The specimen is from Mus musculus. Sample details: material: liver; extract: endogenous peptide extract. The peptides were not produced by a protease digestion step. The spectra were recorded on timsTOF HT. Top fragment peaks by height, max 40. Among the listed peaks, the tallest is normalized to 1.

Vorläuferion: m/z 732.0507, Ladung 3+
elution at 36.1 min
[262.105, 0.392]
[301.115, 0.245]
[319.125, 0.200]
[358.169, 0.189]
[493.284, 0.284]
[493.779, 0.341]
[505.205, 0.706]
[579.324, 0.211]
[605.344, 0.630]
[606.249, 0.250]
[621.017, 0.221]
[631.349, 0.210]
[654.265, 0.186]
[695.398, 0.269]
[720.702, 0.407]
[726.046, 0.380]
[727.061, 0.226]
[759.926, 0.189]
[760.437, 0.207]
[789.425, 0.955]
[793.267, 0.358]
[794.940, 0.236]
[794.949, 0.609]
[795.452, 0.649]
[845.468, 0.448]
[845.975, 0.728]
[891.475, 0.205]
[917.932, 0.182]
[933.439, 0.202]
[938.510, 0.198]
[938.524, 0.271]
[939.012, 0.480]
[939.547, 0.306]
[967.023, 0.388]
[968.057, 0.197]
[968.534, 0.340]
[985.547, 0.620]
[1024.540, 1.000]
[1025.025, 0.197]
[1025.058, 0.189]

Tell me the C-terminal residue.
Glutamate, i.e. E.

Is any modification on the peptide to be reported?
Negative.

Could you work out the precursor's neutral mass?
Computed: 2193.130 Da. Method: (m/z − 1.00728) × 3.

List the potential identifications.
TSRFLPSPVYLKQATWGNE
Reliability: almost certain

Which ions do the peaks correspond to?
262.105 y2 +NE | 319.125 y3 +G | 505.205 y4 +W | 606.249 y5 +T | 933.439 y8 +KQA | 605.344 b5 | 789.425 b7 +PS | 985.547 b9 +PV | 493.284 b9 2+ | 631.349 b11 2+ +YL | 695.398 b12 2+ +K | 794.949 b14 2+ +QA | 845.468 b15 2+ +T | 938.510 b16 2+ +W | 967.023 b17 2+ +G | 301.115 y3-H2O | 968.534 b9-NH3 | 726.046 p-H2O 3+ | 795.452 b14 2+ isotope | 845.975 b15 2+ isotope

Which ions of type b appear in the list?
b5, b7, b9, b11, b12, b14, b15, b16 and b17.

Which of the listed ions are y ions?
y2, y3, y4, y5 and y8.

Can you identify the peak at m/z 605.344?
That peak, m/z 605.344, is b5: the first 5 residues (TSRFL), charge 1+.